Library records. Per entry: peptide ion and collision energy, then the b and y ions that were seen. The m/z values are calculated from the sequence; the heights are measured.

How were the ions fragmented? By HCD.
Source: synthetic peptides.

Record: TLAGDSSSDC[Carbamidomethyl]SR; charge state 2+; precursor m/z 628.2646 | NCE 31
175.119 | 30 "y(1)"
215.139 | 519 "b(2)"
286.176 | 70 "b(3)"
422.182 | 110 "y(3)"
458.225 | 30 "b(5)"
521.199 | 30 "y(10)++"
537.209 | 70 "y(4)"
624.241 | 130 "y(5)"
711.273 | 190 "y(6)"
798.305 | 320 "y(7)"
913.332 | 160 "y(8)"
970.353 | 539 "y(9)"
1041.390 | 999 "y(10)"

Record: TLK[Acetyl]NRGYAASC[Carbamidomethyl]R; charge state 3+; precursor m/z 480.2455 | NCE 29
175.119 | 20 "y(1)"
215.139 | 50 "b(2)"
385.245 | 10 "b(3)"
422.182 | 40 "y(3)"
470.725 | 10 "y(8)++"
493.219 | 60 "y(4)"
527.746 | 200 "y(9)++"
564.256 | 80 "y(5)"
612.799 | 999 "y(10)++"
669.341 | 170 "y(11)++"
727.319 | 10 "y(6)"
784.341 | 20 "y(7)"

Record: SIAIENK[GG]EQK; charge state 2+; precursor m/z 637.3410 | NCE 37
147.113 | 90 "y(1)"
201.123 | 999 "b(2)"
272.160 | 589 "b(3)"
275.171 | 100 "y(2)"
385.245 | 10 "b(4)"
404.214 | 110 "y(3)"
501.764 | 30 "y(7)++"
537.283 | 20 "y(8)++"
646.352 | 220 "y(4)"
760.395 | 410 "y(5)"
889.437 | 799 "y(6)"
1002.521 | 340 "y(7)"
1073.559 | 649 "y(8)"

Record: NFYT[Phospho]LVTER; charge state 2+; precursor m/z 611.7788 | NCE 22
175.119 | 100 "y(1)"
262.119 | 619 "b(2)"
304.162 | 90 "y(2)"
405.209 | 539 "y(3)"
425.182 | 230 "b(3)"
481.223 | 80 "y(7)++"
504.278 | 430 "y(4)"
554.757 | 190 "y(8)++"
617.362 | 150 "y(5)"
719.280 | 130 "b(5)"
798.376 | 230 "y(6)"
818.348 | 140 "b(6)"
961.439 | 999 "y(7)"

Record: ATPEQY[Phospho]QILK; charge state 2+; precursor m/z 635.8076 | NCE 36
147.113 | 999 "y(1)"
173.092 | 80 "b(2)"
260.197 | 310 "y(2)"
373.281 | 50 "y(3)"
501.340 | 50 "y(4)"
549.765 | 609 "y(8)++"
744.369 | 160 "y(5)"
872.428 | 240 "y(6)"
1001.470 | 140 "y(7)"
1011.418 | 70 "b(8)"
1098.523 | 210 "y(8)"
1124.502 | 60 "b(9)"

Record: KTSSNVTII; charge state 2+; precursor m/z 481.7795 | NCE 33
132.102 | 999 "y(1)"
230.150 | 40 "b(2)"
245.186 | 470 "y(2)"
259.632 | 30 "b(5)++"
309.166 | 40 "b(6)++"
317.182 | 30 "b(3)"
346.234 | 20 "y(3)"
359.690 | 180 "b(7)++"
404.214 | 40 "b(4)"
518.257 | 480 "b(5)"
617.325 | 490 "b(6)"
718.373 | 609 "b(7)"
831.457 | 210 "b(8)"

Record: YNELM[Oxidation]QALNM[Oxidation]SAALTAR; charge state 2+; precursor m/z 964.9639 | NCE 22
175.119 | 214 "y(1)"
246.156 | 321 "y(2)"
278.114 | 143 "b(2)"
347.204 | 892 "y(3)"
407.156 | 321 "b(3)"
460.288 | 428 "y(4)"
520.240 | 250 "b(4)"
531.325 | 428 "y(5)"
602.362 | 107 "y(6)"
667.276 | 285 "b(5)"
689.394 | 357 "y(7)"
705.347 | 321 "y(13)++"
761.889 | 321 "y(14)++"
795.334 | 214 "b(6)"
826.411 | 250 "y(15)++"
836.429 | 250 "y(8)"
866.371 | 321 "b(7)"
883.432 | 71 "y(16)++"
950.472 | 999 "y(9)"
979.455 | 321 "b(8)"
1063.556 | 785 "y(10)"
1093.498 | 107 "b(9)"
1134.594 | 642 "y(11)"
1240.534 | 107 "b(10)"
1262.652 | 606 "y(12)"
1398.603 | 107 "b(12)"
1409.688 | 464 "y(13)"
1469.640 | 178 "b(13)"
1522.772 | 107 "y(14)"
1582.724 | 250 "b(14)"
1683.772 | 107 "b(15)"

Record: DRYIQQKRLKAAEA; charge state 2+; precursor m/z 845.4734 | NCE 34
272.135 | 118 "b(2)"
665.391 | 118 "b(10)++"
787.960 | 999 "y(13)++"
800.950 | 294 "b(13)++"

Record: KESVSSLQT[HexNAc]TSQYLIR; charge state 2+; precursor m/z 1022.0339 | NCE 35
175.119 | 999 "y(1)"
258.145 | 626 "b(2)"
345.177 | 301 "b(3)"
444.245 | 241 "b(4)"
564.350 | 205 "y(4)"
618.309 | 181 "b(6)"
779.441 | 566 "y(6)"
880.489 | 614 "y(7)"
1184.616 | 217 "y(8)"
1312.674 | 337 "y(9)"
1512.790 | 217 "y(11)"
1599.822 | 253 "y(12)"

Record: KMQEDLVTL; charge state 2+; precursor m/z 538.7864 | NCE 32
132.102 | 380 "y(1)"
233.150 | 999 "y(2)"
260.143 | 20 "b(2)"
316.639 | 20 "b(5)++"
388.201 | 60 "b(3)"
473.239 | 90 "b(8)++"
517.244 | 60 "b(4)"
632.271 | 310 "b(5)"
745.355 | 659 "b(6)"
817.430 | 50 "y(7)"
844.423 | 579 "b(7)"
945.471 | 120 "b(8)"

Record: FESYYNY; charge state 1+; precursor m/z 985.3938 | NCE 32
182.081 | 70 "y(1)"
277.118 | 999 "b(2)"
296.124 | 250 "y(2)"
364.150 | 799 "b(3)"
459.187 | 80 "y(3)"
527.214 | 140 "b(4)"
690.277 | 40 "b(5)"

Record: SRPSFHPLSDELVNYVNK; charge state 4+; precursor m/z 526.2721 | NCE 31
147.113 | 50 "y(1)"
261.156 | 150 "y(2)"
356.680 | 40 "b(6)++"
360.224 | 100 "y(3)"
368.703 | 10 "y(6)++"
405.206 | 20 "b(7)++"
461.748 | 80 "b(8)++"
505.264 | 50 "b(9)++"
523.287 | 100 "y(4)"
562.778 | 320 "b(10)++"
575.294 | 30 "b(5)"
627.299 | 999 "b(11)++"
637.330 | 330 "y(5)"
683.841 | 300 "b(12)++"
712.353 | 240 "b(6)"
733.375 | 30 "b(13)++"
736.399 | 90 "y(6)"
790.397 | 40 "b(14)++"
922.489 | 10 "b(8)"
1124.548 | 10 "b(10)"
1253.591 | 20 "b(11)"

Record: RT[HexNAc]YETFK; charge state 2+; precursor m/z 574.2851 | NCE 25
147.113 | 999 "y(1)"
294.181 | 559 "y(2)"
395.229 | 649 "y(3)"
461.235 | 10 "b(2)"
524.271 | 40 "y(4)"
624.299 | 60 "b(3)"
687.335 | 10 "y(5)"
753.341 | 639 "b(4)"
854.389 | 589 "b(5)"
991.462 | 20 "y(6)"
1001.457 | 799 "b(6)"